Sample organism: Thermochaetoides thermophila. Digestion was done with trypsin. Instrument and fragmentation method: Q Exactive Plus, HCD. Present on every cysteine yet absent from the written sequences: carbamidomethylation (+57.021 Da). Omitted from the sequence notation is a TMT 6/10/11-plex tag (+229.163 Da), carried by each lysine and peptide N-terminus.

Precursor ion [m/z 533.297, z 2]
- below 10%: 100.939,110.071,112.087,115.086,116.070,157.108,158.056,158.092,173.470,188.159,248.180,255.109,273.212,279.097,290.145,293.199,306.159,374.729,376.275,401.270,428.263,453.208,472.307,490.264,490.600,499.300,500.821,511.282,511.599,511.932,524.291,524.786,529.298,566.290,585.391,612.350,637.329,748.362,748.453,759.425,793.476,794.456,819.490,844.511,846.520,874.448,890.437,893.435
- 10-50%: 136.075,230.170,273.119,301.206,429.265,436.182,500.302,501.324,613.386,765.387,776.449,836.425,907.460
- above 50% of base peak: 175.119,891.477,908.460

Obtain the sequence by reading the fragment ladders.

For precursor m/z 533.297 and charge 2+: neutral mass 1064.579 Da.

y series, C-terminal residue first, counted from water plus a proton (19.018):
y1 175.119: +156.101 = R
y2 290.145: +115.026 = D
y3 453.208: +163.063 = Y
y4 566.290: +113.082 = L/I
y5 637.329: +71.039 = A
y6 765.387: +128.058 = Q
The whole peptide (MH+) lies 300.20 above the last y ion, matching A with the terminal +229.16

b series (read from the N-terminus; start 1.007, a proton):
b1 301.206: +300.199 = A with the terminal +229.16
b2 429.265: +128.059 = Q
b3 500.302: +71.037 = A
b4 613.386: +113.084 = L/I
b5 776.449: +163.063 = Y
b6 891.477: +115.028 = D
Subtracting water and the last b ion from MH+: 156.10 = R

The peptide AQAIYDR is the match, with a theoretical mass of 1064.582 Da. Caveat: nothing in these steps tells L from I.

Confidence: 0.99
Assignments: y1 at 175.119; y2 at 290.145; y3 at 453.208; y4 at 566.290; y5 at 637.329; y6 at 765.387; b1 at 301.206; b2 at 429.265; b3 at 500.302; b4 at 613.386; b5 at 776.449; b6 at 891.477; y1-H2O at 157.108; y1-NH3 at 158.092; y2-NH3 at 273.119; y3-NH3 at 436.182; y6-NH3 at 748.362; b5-NH3 at 759.425; b6-NH3 at 874.448; a1 at 273.212; a2 at 401.270; a3 at 472.307; a4 at 585.391; a5 at 748.453; parent-H2O++ at 524.291; parent-NH3++ at 524.786; YD internal at 279.097; R-NH3 immonium at 112.087; Y immonium at 136.075; cleaved tag at 230.170